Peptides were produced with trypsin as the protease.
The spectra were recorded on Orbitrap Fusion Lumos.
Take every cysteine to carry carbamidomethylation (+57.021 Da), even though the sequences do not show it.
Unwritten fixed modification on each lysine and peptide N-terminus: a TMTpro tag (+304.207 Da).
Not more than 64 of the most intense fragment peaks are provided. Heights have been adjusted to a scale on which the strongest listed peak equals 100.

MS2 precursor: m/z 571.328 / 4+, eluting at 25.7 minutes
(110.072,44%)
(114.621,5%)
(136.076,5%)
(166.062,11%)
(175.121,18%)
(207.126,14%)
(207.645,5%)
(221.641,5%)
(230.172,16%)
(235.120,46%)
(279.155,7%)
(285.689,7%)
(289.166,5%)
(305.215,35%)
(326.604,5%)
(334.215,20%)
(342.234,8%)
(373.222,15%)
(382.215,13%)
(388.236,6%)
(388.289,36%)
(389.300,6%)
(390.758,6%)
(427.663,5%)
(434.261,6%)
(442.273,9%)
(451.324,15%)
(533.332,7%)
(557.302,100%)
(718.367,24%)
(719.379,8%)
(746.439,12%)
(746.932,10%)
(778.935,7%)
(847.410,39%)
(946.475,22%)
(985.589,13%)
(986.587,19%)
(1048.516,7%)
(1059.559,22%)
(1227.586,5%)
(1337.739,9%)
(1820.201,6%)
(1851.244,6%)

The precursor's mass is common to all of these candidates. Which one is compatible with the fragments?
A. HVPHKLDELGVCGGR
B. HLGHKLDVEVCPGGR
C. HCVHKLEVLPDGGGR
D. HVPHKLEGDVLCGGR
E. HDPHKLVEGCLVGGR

Option E, HDPHKLVEGCLVGGR. A count of matched b and y ions gives 7 for A, 4 for B, 4 for C, 5 for D and 12 for E.

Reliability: fairly confident, 90%
Peak annotations:
y1+: 175.121
y3+: 289.166
y4+: 388.236
y7+: 718.367
y8+: 847.410
y9+: 946.475
y10+: 1059.559
y11++: 746.439
b1+: 442.273
b1++: 221.641
b2+: 557.302
b2++: 279.155
int. PH-CO: 207.126
int. PH: 235.120
Imm-H: 110.072
whole tag: 305.215